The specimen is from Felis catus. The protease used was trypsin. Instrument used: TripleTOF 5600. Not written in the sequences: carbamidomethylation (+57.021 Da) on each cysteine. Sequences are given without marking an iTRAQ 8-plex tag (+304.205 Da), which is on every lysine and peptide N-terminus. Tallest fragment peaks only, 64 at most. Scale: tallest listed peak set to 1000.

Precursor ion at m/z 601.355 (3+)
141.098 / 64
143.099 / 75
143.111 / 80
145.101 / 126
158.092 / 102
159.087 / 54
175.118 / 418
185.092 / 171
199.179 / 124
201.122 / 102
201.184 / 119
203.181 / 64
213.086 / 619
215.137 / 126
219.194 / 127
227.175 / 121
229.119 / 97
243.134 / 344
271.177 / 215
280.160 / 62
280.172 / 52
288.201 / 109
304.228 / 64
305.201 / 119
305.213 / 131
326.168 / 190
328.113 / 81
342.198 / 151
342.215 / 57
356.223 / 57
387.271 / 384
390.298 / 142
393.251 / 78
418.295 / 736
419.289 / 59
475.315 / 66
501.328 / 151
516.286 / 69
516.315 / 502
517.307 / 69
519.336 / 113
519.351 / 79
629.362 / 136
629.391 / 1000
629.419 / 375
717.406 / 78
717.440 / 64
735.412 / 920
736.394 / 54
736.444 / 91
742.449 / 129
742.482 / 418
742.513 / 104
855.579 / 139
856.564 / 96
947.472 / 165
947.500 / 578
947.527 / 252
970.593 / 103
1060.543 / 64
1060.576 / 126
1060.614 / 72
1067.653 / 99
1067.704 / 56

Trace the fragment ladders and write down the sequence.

The 3+ precursor ion, m/z 601.355, has neutral mass 1801.043 Da.

y ladder, starting at 19.018 for water plus a proton, read from the C-terminus:
y1 175.118: +156.100 = R
y2 288.201: +113.083 = L/I
y3 387.271: +99.070 = V
y4 516.315: +129.044 = E
y5 629.391: +113.076 = L/I
y6 742.482: +113.091 = L/I
y7 855.579: +113.097 = L/I
y8 970.593: +115.014 = D
y9 1067.653: +97.060 = P
Last y ion to whole peptide (MH+): 734.40 = residues left unassigned

We read the b series from the N-terminus, starting from a proton (1.007):
b1 418.295: +417.288 = L/I with the terminal +304.21
b2 519.351: +101.056 = T
b4 735.412: +216.061 = a gap that could be D + T, or E + S
b6 947.500: +212.088 = a gap that could be D + P
b7 1060.576: +113.076 = L/I

Result: LT<gap 216.061>PDLLLEVLR, incomplete where a mass is shown. Read L as L or I.

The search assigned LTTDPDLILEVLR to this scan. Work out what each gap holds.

The gap of 216.061 is TD, calculated 216.075.
The peptide's calculated mass is 1801.050 Da.

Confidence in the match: secure
Explained peaks:
158.092,y1-NH3
175.118,y1
185.092,internal DP-CO
199.179,internal LI-CO
201.122,internal DL-CO
213.086,internal DP
215.137,internal LE-CO
227.175,internal LI
229.119,internal DL
243.134,internal LE
271.177,y2-NH3
288.201,y2
305.213,intact tag
326.168,internal PDL
328.113,internal DPD
387.271,y3
390.298,a1
418.295,b1
419.289,y7-H2O++
501.328,b2-H2O
516.315,y4
519.351,b2
629.391,y5
717.406,b4-H2O
735.412,b4
742.482,y6
855.579,y7
947.500,b6
970.593,y8
1060.576,b7
1067.653,y9